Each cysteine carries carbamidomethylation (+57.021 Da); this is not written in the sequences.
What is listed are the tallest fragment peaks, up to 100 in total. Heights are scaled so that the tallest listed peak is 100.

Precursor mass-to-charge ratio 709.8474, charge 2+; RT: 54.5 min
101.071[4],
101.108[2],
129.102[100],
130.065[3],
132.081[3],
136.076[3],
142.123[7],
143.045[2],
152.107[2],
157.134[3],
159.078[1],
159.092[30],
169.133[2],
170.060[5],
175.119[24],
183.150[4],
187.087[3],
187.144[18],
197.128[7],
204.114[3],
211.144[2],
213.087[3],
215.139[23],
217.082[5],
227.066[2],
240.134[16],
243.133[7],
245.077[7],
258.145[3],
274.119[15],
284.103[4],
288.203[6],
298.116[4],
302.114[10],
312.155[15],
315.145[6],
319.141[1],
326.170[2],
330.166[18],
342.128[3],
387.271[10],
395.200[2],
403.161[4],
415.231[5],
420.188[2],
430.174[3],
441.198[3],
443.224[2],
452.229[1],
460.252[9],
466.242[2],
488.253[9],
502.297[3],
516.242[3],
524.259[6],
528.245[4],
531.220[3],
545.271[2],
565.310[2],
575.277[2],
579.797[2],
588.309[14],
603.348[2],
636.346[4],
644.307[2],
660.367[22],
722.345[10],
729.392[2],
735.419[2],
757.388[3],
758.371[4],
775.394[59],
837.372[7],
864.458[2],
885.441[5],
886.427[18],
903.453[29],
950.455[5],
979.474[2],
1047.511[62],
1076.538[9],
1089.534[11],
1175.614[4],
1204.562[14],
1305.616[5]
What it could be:
#1 ITDWQDGTDVIR	99%
Molecular formula: C61H95N17O22 | Calculated monoisotopic mass: 1417.6838 Da | Explained intensity: 53% | Cleavages seen: 11 of 11 | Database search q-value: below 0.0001 | Observed mass: 1417.680 Da | Stretches of unproven order: none
Peak annotations: y7 775.394, imm W 159.092, y8 903.453, y1 175.119, b2 215.139, y6 660.367, a2 187.144, b3 330.166, y8-NH3 886.427, b3-H2O 312.155, DW-CO internal 274.119, y10 1204.562, y9 1089.534, DW internal 302.114, y3 387.271, a4 488.253, b2-H2O 197.128, WQ internal 315.145, y2 288.203, y11 1305.616, y8-H2O 885.441, TD internal 217.082, imm Q 101.071, y7-NH3 758.371, TDW internal 403.161, y4 502.297, b4 516.242, y7-H2O 757.388, DWQ internal 430.174, TDWQ internal 531.220, b5 644.307, y5 603.348, y8-H2O++ 443.224, y9++ 545.271, y8++ 452.229
Probably co-isolated: EDVPDEVAVAYGR, 2+, precursor 710.34. Ions: b2 245.077, b4 441.198, y4 466.242, y5 565.310, y6 636.346, y7 735.419, y8 864.458, y10 1076.538

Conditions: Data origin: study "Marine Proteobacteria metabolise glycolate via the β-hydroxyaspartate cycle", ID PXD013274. Species sampled: Paracoccus denitrificans PD1222. Conditions of this sample: strain: PD1222; material: cells; time: mid-exponential phase; extract: SDS lysate, tryptic peptides (SP3). Proteins were cut into peptides with trypsin. Note that the instrument was Q Exactive.